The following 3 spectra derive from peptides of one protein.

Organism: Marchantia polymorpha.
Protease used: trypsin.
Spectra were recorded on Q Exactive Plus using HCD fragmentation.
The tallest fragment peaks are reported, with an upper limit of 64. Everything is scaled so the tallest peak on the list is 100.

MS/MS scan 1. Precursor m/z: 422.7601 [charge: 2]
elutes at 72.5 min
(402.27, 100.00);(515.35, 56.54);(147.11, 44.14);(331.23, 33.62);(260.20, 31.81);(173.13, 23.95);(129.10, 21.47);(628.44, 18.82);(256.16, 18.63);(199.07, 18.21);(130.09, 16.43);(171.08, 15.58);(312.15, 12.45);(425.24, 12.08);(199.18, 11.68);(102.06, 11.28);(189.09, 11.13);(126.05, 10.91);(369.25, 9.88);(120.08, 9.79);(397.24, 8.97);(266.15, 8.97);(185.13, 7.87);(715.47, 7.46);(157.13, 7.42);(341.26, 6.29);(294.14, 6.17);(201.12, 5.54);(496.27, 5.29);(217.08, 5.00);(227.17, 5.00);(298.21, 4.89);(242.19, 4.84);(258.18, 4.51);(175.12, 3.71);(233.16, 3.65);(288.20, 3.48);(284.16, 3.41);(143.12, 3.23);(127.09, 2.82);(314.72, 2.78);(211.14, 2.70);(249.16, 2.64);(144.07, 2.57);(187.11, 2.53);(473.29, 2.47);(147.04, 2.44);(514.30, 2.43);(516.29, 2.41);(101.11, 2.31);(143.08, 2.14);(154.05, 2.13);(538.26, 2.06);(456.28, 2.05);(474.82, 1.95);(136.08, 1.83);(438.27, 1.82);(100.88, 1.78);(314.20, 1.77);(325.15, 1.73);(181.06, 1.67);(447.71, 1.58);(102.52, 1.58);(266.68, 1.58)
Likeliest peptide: ESLLAALK, 99%
Fragment matches: 147.11: y1 +K; 260.20: y2 +L; 331.23: y3 +A; 402.27: y4 +A; 515.35: y5 +L; 258.18: y5(2+); 628.44: y6 +L; 314.72: y6(2+); 715.47: y7 +S; 217.08: b2 +ES; 129.10: y1-H2O; 130.09: y1-NH3; 242.19: y2-H2O; 314.20: y3-NH3; 199.07: b2-H2O; 312.15: b3-H2O; 425.24: b4-H2O; 496.27: b5-H2O; 102.06: a1; 189.09: a2; 143.08: internal AA; 157.13: internal LA-CO; 173.13: internal SL-CO; 185.13: internal LA; 199.18: internal LL-CO; 201.12: internal SL; 227.17: internal LL; 256.16: internal LAA; 298.21: internal LLA; 369.25: internal LLAA; 101.11: K immonium

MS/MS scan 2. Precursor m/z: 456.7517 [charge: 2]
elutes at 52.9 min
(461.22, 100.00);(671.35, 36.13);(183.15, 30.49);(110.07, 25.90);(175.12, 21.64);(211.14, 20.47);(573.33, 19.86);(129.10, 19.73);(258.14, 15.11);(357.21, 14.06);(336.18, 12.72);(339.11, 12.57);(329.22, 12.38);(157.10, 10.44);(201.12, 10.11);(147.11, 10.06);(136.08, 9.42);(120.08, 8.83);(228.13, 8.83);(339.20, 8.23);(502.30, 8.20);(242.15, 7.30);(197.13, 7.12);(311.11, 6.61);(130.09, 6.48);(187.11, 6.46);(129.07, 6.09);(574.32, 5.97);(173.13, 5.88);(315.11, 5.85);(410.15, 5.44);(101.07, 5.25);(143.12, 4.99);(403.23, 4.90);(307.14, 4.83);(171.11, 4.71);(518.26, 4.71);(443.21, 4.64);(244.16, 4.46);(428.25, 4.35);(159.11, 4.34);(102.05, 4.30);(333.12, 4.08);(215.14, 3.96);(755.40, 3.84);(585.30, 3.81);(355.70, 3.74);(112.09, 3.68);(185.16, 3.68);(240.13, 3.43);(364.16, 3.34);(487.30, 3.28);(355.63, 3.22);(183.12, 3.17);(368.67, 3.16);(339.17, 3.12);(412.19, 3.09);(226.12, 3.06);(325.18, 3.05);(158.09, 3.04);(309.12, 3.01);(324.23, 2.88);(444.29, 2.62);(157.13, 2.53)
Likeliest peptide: GALPIPGC[+57.0215]K, 99%
Fragment matches: 147.11: y1 +K; 307.14: y2 +C[+57.0215]; 364.16: y3 +G; 461.22: y4 +P; 671.35: y6 +PI; 336.18: y6(2+); 129.07: b2 +GA; 242.15: b3 +L; 339.20: b4 +P; 129.10: y1-H2O; 130.09: y1-NH3; 443.21: y4-H2O; 101.07: a2; 315.11: internal PGC[+57.0215]; 324.23: internal LPI

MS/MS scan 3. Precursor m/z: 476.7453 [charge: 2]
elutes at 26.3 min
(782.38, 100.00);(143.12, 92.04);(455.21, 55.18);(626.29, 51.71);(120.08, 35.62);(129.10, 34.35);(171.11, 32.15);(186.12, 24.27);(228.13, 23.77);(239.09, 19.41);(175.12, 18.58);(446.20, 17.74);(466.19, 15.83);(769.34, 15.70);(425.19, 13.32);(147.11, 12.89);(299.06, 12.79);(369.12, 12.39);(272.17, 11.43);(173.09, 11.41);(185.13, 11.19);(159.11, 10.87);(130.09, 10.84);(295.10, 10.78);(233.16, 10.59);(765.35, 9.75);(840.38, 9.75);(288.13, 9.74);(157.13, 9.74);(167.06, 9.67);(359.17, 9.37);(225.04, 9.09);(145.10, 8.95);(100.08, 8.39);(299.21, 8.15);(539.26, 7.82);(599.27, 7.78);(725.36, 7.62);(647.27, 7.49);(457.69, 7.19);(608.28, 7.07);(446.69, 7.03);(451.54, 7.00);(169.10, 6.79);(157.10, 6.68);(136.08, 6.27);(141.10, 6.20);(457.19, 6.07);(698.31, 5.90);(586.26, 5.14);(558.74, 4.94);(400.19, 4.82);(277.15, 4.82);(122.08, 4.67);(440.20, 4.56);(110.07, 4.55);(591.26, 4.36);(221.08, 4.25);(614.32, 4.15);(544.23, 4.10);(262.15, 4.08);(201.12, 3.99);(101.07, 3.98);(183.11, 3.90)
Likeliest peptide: AVGVSNYSR, 99%
Fragment matches: 175.12: y1 +R; 262.15: y2 +S; 539.26: y4 +NY; 626.29: y5 +S; 725.36: y6 +V; 782.38: y7 +G; 171.11: b2 +AV; 228.13: b3 +G; 608.28: y5-H2O; 765.35: y7-NH3; 143.12: a2; 136.08: Y immonium

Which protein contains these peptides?
NADP-dependent oxidoreductase domain-containing protein (AXG93_3661s1300, A0A176VMD5).

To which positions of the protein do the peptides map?
ESLLAALK (180-187), AVGVSNYSR (230-238), GALPIPGCK (342-350).

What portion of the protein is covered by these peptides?
The peptides cover 26 of the 383 residues, i.e. 7%.